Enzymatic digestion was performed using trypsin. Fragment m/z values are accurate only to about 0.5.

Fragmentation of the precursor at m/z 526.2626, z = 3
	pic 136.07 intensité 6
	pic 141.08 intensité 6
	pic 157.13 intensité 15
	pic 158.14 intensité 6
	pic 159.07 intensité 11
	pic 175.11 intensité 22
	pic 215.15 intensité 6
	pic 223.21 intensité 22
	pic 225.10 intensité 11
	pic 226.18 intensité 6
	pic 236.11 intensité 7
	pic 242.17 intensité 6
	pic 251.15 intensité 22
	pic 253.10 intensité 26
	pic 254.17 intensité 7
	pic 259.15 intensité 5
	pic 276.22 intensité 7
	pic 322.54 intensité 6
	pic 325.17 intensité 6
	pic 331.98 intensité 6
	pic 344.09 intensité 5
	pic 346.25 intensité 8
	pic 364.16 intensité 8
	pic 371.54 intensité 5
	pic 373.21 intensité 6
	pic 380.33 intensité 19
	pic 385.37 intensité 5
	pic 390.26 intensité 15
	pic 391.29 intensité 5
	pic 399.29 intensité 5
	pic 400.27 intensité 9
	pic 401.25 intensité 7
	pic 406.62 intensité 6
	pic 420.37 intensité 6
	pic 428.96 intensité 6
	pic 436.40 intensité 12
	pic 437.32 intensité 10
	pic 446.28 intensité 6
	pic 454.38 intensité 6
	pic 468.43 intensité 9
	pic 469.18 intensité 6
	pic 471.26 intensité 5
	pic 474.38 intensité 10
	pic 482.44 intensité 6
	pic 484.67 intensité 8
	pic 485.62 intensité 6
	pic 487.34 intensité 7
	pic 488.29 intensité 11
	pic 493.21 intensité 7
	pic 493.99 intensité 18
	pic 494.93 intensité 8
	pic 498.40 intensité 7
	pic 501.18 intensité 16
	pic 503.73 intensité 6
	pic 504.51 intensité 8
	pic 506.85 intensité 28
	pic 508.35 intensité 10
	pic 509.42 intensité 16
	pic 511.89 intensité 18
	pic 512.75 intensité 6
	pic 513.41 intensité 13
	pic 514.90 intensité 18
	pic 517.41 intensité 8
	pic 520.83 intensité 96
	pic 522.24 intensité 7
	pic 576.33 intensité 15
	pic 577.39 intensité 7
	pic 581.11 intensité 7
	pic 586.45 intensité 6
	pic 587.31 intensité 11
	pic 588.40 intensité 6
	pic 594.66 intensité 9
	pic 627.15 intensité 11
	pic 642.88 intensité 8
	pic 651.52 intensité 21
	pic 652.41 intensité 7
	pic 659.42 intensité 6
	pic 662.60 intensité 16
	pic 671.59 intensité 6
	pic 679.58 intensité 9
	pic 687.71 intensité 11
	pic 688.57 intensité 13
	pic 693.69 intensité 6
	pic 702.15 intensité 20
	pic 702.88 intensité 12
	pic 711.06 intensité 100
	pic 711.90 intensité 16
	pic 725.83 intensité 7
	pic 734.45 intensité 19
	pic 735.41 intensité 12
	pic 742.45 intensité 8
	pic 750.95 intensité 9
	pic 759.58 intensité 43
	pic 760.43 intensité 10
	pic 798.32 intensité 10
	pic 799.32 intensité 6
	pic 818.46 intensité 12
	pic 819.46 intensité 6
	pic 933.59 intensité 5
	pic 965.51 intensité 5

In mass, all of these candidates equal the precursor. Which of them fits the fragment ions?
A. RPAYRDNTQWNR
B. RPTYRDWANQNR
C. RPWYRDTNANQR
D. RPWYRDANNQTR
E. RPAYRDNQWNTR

Option: E; peptide: RPAYRDNQWNTR.

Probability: 99%
Fragment assignments: y1 (175.11) | y2 (276.22) | y3 (390.26) | y4 (576.33) | y6 (818.46) | y7 (933.59) | y9++ (627.15) | y10++ (662.60) | y11++ (711.06) | b3 (325.17) | b4 (488.29) | b6 (759.58) | b6++ (380.33) | b8++ (501.18) | b9++ (594.66) | b10++ (651.52) | y1-H2O (157.13) | b11++ or y11-H2O++ (702.15) | immonium Y (136.07) | immonium W (159.07) | y3 iso1 (391.29) | y4 iso1 (577.39) | b6 iso1 (760.43) | y6 iso1 (819.46)